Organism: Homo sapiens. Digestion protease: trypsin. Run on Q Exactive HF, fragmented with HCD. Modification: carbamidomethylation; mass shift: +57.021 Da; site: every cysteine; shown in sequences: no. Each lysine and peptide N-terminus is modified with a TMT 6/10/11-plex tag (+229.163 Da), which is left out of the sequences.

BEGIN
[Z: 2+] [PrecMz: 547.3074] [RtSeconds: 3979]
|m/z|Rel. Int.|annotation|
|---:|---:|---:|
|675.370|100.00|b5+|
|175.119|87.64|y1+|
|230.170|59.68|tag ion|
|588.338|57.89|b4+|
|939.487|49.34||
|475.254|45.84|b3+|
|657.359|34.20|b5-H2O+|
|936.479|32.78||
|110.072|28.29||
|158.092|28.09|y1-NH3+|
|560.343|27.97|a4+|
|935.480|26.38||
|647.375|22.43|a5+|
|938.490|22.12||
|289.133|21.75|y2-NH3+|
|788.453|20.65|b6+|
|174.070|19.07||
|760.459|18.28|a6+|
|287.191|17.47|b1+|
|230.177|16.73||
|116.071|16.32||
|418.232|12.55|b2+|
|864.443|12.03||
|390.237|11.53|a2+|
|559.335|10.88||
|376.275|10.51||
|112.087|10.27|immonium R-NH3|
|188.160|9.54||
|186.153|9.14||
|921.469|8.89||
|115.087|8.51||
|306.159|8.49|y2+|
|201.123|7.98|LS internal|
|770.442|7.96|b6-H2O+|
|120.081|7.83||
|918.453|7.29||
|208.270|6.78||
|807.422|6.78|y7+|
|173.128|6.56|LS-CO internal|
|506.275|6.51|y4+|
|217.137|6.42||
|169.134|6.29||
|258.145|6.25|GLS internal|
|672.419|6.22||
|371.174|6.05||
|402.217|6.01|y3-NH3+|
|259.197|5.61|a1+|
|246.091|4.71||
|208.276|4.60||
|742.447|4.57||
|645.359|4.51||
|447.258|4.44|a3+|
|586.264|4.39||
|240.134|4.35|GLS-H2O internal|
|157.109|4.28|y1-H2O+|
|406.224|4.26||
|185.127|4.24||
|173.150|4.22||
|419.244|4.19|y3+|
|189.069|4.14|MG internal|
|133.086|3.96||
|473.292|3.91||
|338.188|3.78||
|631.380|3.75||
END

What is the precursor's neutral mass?
1092.600 Da, from (m/z − 1.00728) × 2.

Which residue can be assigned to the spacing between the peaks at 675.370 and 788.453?
Gap of 113.083 observed, consistent with residue mass 113.084 for leucine or isoleucine (L/I).

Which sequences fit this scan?
GMGLSLMR
Match probability: 99%
Not ruled out: n/a